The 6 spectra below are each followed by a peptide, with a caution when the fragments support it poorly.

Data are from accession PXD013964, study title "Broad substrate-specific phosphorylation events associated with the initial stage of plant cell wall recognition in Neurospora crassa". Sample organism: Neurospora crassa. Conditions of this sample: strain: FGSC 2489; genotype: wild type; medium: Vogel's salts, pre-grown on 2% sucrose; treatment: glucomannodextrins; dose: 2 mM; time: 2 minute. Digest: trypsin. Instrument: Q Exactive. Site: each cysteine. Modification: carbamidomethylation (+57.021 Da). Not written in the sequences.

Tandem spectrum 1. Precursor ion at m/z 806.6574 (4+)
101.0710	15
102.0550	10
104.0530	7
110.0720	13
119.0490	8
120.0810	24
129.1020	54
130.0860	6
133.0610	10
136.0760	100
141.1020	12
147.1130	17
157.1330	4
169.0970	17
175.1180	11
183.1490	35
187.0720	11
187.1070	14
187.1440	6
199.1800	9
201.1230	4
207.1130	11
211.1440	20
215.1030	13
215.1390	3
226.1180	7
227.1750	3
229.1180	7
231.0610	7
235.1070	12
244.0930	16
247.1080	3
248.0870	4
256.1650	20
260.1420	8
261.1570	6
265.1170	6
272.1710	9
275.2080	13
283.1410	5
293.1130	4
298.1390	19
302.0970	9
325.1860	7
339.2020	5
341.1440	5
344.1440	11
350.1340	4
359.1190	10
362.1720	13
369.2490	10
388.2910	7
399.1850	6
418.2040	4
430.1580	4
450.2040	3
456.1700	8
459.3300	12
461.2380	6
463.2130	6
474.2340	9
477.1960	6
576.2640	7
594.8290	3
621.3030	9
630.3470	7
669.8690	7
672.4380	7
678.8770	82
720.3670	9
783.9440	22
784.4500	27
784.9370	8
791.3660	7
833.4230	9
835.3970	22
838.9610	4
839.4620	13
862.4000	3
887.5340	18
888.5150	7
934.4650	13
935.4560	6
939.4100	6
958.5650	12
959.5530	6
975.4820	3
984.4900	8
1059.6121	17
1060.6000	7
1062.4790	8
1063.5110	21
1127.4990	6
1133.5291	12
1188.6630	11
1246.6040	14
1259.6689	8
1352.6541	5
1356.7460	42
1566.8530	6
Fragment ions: 147.1130 [y1 +K], 275.2080 [y2 +K], 388.2910 [y3 +L], 459.3300 [y4 +A], 672.4380 [y6 +NV], 887.5340 [y8 +SQ], 958.5650 [y9 +A], 1059.6121 [y10 +T], 1188.6630 [y11 +E], 594.8290 [y11²⁺], 630.3470 [y12²⁺ +A], 1356.7460 [y13 +P], 678.8770 [y13²⁺], 783.9440 [y15²⁺ +PL], 260.1420 [b2 +MK], 474.2340 [b4 +VD], 621.3030 [b5 +F], 720.3670 [b6 +V], 835.3970 [b7 +D], 418.2040 [b7²⁺], 934.4650 [b8 +V], 1063.5110 [b9 +E], 129.1020 [y1-H2O], 130.0860 [y1-NH3], 669.8690 [y13-H2O²⁺], 838.9610 [y16-H2O²⁺], 839.4620 [y16-NH3²⁺], 141.1020 [int(PA-CO)], 169.0970 [int(PA)], 183.1490 [int(PL-CO)], 187.0720 [int(AD)], 187.1070 [int(VD-CO)], 201.1230 [int(VE-CO)], 207.1130 [int(YA-CO)], 211.1440 [int(PL)], 215.1030 [int(VD)], 226.1180 [int(QP)], 229.1180 [int(VE)], 231.0610 [int(DD)], 235.1070 [int(YA)], 244.0930 [int(DQ)], 265.1170 [int(EY-CO)], 293.1130 [int(EY)], 298.1390 [int(PAE)], 302.0970 [int(ADD)], 339.2020 [int(QPL)], 341.1440 [int(DQP)], 344.1440 [int(DVE)], 350.1340 [int(YAD)], 359.1190 [int(DDQ)], 362.1720 [int(VDF)], 399.1850 [int(PAET)], 430.1580 [int(ADDQ)], 456.1700 [int(DDQP)], 461.2380 [int(VDFV)], 477.1960 [int(DFVD)], 101.0710 [immonium Q], 102.0550 [immonium E], 104.0530 [immonium M], 120.0810 [immonium F], 136.0760 [immonium Y], 784.4500 [y15²⁺+i]
Leading candidate: MKVDFVDVEYADDQPLPAETASQNVALKK with an M+2 precursor (prob. 95%)
Theoretical neutral mass: 3220.5962 Da; Cleavages seen: 19 of 28; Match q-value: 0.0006; Protein: glutamine--fructose-6-phosphate transaminase (isomerizing) (gfa1, Q7S0B7)

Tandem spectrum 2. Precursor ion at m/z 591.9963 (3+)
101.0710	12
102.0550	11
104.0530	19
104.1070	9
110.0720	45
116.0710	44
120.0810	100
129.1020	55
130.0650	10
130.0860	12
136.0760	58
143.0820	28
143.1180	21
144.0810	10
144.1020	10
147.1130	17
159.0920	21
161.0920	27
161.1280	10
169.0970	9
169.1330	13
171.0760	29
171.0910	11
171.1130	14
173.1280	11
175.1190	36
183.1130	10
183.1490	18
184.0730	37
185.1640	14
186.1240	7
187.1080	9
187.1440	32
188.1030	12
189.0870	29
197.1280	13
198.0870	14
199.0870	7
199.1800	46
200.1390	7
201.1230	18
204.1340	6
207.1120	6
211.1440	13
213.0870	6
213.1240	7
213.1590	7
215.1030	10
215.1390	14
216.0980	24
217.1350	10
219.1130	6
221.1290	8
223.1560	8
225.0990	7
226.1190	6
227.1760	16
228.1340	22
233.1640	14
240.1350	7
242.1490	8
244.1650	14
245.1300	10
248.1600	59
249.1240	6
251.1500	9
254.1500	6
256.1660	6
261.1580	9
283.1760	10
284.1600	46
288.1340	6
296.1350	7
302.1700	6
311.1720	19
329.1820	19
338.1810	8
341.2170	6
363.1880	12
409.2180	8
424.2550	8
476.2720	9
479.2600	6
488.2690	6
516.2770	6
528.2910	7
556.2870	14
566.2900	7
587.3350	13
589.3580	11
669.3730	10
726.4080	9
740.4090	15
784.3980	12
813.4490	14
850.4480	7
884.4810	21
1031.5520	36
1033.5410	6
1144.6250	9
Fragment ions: no ion series assigned
Leading candidate: unknown

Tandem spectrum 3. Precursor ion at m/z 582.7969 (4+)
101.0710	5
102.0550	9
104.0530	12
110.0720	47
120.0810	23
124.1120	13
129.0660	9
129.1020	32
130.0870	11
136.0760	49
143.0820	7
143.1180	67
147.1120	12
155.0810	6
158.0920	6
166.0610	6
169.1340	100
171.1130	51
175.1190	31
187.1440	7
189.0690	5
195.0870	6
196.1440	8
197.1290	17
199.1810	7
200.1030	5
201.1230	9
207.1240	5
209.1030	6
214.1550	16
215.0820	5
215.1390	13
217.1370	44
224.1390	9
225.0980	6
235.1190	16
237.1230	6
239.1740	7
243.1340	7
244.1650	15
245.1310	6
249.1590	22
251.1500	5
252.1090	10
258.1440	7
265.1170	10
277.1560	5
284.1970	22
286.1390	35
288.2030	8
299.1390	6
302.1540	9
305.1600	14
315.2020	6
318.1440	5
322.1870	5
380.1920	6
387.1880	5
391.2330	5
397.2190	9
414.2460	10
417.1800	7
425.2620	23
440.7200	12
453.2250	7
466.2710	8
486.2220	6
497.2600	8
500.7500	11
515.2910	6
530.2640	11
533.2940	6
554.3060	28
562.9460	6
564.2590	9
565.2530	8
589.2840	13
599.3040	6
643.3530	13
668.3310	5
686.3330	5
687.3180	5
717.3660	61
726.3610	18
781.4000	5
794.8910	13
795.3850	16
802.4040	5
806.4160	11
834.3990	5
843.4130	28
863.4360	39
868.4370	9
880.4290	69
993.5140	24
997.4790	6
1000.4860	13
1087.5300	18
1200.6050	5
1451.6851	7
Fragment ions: no ion series assigned
Leading candidate: unidentified

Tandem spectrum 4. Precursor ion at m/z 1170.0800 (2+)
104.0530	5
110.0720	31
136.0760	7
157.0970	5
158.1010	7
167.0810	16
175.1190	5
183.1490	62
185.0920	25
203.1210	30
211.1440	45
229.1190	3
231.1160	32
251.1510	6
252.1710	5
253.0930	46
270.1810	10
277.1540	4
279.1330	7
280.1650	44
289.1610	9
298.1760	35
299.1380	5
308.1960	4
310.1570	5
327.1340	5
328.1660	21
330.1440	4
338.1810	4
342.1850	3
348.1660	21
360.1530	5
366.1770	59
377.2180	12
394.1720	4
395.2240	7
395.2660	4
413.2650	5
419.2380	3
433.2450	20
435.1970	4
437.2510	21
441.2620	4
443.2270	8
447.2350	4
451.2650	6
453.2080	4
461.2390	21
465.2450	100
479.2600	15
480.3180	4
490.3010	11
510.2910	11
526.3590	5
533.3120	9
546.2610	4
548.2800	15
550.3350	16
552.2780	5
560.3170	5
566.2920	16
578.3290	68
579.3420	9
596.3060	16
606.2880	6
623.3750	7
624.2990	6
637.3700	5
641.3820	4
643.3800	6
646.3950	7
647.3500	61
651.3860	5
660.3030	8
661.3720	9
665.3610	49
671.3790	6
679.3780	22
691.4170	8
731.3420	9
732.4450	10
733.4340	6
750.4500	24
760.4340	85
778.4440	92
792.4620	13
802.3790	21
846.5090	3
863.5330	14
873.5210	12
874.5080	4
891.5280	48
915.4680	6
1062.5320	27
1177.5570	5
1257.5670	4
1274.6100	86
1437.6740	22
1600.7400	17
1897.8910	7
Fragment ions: 175.1190 [y1 +R], 289.1610 [y2 +N], 546.2610 [y4 +QE], 660.3030 [y5 +N], 731.3420 [y6 +A], 802.3790 [y7 +A], 915.4680 [y8 +I], 1062.5320 [y9 +F], 1177.5570 [y10 +D], 1274.6100 [y11 +P], 1437.6740 [y12 +Y], 1600.7400 [y13 +Y], 1897.8910 [y16 +PSI], 231.1160 [b2 +MV], 328.1660 [b3 +P], 310.1570 [b3-H2O], 203.1210 [a2], 104.0530 [immonium M], 136.0760 [immonium Y]
Leading candidate: MVPLPSIYYPDFIAANQENR with an M+1 precursor (prob. 99%)
Theoretical neutral mass: 2337.1464 Da; Cleavages seen: 15 of 19; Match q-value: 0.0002; Protein: inositol-3-phosphate synthase (inl, Q1K6Y9)

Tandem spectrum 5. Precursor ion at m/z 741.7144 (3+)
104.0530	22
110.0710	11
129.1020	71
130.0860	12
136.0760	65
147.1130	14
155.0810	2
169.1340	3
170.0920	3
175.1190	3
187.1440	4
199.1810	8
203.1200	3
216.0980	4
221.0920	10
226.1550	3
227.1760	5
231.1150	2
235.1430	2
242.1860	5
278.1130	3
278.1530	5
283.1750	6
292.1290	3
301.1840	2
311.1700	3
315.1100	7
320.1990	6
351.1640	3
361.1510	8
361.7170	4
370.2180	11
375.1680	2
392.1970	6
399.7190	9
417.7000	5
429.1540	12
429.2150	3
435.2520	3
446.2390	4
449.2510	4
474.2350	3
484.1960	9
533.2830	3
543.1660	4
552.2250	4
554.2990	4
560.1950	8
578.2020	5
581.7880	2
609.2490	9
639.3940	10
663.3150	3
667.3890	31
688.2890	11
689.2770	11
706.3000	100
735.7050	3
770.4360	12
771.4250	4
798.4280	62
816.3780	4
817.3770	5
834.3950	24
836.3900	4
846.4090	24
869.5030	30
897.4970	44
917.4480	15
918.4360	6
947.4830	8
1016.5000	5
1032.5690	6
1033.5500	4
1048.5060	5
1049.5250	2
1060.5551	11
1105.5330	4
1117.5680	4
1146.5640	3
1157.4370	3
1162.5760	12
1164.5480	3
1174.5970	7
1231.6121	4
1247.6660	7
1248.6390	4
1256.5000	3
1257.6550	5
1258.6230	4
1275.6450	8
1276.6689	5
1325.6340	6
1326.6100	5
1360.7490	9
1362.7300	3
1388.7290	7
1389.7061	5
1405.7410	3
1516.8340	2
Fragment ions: 147.1130 [y1 +K], 278.1530 [y2 +M], 392.1970 [y3 +N], 552.2250 [y4 +C], 609.2490 [y5 +G], 706.3000 [y6 +P], 834.3950 [y7 +K], 417.7000 [y7²⁺], 947.4830 [y8 +I], 474.2350 [y8²⁺], 1105.5330 [y10 +GT], 1162.5760 [y11 +G], 581.7880 [y11²⁺], 1325.6340 [y12 +Y], 663.3150 [y12²⁺], 370.2180 [b3 +VNR], 554.2990 [b5 +PS], 667.3890 [b6 +I], 798.4280 [b7 +M], 399.7190 [b7²⁺], 897.4970 [b8 +V], 449.2510 [b8²⁺], 1060.5551 [b9 +Y], 1117.5680 [b10 +G], 1174.5970 [b11 +G], 1275.6450 [b12 +T], 1388.7290 [b13 +I], 1516.8340 [b14 +K], 129.1020 [y1-H2O], 130.0860 [y1-NH3], 375.1680 [y3-NH3], 689.2770 [y6-NH3], 817.3770 [y7-NH3], 918.4360 [y17-NH3²⁺], 1257.6550 [b12-H2O], 1258.6230 [b12-NH3], 639.3940 [a6], 770.4360 [a7], 869.5030 [a8], 1032.5690 [a9], 735.7050 [precursor-NH3³⁺], 155.0810 [int(PG)], 203.1200 [int(MV-CO)], 216.0980 [int(GGT)], 221.0920 [int(YG)], 226.1550 [int(KP)], 231.1150 [int(MV)], 242.1860 [int(IK)], 278.1130 [int(YGG)], 283.1750 [int(KPG)], 315.1100 [int(PGC)], 429.1540 [int(PGCN)], 429.2150 [int(PSIM)], 560.1950 [int(PGCNM)], 104.0530 [immonium M], 136.0760 [immonium Y]
Leading candidate: VNRPSIMVYGGTIKPGCNMK with an M+1 precursor (prob. 99%)
Theoretical neutral mass: 2221.1170 Da; Cleavages seen: 16 of 19; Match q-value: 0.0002; Protein: dihydroxy-acid dehydratase (NCU04579, Q1K658)

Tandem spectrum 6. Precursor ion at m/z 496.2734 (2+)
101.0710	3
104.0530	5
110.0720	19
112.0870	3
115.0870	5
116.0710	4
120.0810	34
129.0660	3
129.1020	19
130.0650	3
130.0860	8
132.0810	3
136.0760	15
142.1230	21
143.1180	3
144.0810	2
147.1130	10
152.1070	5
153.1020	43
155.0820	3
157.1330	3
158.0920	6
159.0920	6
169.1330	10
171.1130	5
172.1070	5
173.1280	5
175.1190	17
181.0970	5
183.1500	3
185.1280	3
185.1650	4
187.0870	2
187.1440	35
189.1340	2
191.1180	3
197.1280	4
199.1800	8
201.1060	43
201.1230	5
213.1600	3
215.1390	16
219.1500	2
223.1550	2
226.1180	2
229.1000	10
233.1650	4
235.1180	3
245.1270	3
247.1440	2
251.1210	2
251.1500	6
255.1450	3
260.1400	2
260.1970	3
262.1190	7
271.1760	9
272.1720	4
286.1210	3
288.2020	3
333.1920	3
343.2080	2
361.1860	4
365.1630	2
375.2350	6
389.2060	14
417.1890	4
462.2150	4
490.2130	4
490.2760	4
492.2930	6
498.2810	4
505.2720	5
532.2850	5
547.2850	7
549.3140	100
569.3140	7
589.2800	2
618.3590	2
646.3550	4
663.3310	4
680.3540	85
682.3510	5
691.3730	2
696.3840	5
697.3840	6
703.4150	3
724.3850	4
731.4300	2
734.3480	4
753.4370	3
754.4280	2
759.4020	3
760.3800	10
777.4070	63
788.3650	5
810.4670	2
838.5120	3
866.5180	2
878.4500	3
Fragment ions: 189.1340 [y1 +R[Methyl]], 288.2020 [y2 +V], 492.2930 [y4 +GF], 549.3140 [y5 +G], 680.3540 [y6 +M], 777.4070 [y7 +P], 389.2060 [y7²⁺], 878.4500 [y8 +T], 215.1390 [b2 +IT], 172.1070 [y1-NH3], 271.1760 [y2-NH3], 532.2850 [y5-NH3], 663.3310 [y6-NH3], 760.3800 [y7-NH3], 197.1280 [b2-H2O], 187.1440 [a2], 201.1060 [int(PM-CO)], 219.1500 [int(FV-CO)], 229.1000 [int(PM)], 247.1440 [int(FV)], 262.1190 [int(GGF)], 286.1210 [int(PMG)], 361.1860 [int(GGFV)], 490.2130 [int(PMGGF)], 589.2800 [int(PMGGFV)], 104.0530 [immonium M], 120.0810 [immonium F]
Leading candidate: ITPMGGFVR[Methyl] (prob. 65%)